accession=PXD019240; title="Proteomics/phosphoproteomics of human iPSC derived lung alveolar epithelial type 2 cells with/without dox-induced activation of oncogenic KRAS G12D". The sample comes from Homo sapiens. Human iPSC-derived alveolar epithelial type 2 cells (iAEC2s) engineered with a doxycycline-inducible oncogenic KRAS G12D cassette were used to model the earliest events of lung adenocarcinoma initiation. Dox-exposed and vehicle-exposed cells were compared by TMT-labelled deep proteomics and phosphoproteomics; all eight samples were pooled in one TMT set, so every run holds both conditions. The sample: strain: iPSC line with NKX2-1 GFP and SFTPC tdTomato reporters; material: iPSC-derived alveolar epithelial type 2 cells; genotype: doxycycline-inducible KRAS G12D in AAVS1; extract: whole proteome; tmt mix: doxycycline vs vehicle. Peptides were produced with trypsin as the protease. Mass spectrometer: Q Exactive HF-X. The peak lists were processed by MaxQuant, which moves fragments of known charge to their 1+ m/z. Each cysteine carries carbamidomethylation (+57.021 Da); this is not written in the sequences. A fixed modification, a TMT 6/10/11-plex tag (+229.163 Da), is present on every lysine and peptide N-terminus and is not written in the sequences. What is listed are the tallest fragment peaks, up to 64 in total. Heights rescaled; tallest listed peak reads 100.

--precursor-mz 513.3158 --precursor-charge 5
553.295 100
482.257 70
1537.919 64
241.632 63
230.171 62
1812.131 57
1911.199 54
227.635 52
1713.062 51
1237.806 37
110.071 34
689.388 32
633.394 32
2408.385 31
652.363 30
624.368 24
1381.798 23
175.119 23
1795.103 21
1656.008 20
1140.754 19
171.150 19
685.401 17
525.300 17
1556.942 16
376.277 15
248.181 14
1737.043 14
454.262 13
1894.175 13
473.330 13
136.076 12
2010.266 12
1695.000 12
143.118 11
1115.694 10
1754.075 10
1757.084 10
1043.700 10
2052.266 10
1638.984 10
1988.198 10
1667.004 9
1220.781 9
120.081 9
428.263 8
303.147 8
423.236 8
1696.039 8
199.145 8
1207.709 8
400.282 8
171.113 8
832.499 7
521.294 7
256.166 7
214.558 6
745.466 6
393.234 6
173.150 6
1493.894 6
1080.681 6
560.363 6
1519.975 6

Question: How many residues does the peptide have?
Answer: 17 residues long.

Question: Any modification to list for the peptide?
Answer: No modification to report.

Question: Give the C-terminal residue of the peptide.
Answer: Asparagine (N)

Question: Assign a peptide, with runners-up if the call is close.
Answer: DHAVVVGVYRPPPKVKN - 99%

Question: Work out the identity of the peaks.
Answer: 110.071 immonium H, 136.076 immonium Y, 143.118 AV-CO internal, 171.113 AV internal, 171.150 VV-CO internal, 199.145 VV internal, 230.171 tag ion, 241.632 b2++, 256.166 VVG internal, 454.262 b7++, 482.257 b2+, 525.300 a3+, 553.295 b3+, 624.368 a4+, 652.363 b4+, 1043.700 y5+, 1140.754 y6+, 1220.781 y7-NH3+, 1237.806 y7+, 1696.039 y11-NH3+, 1713.062 y11+, 1795.103 y12-NH3+, 1812.131 y12+, 1894.175 y13-NH3+, 1911.199 y13+, 2010.266 y14+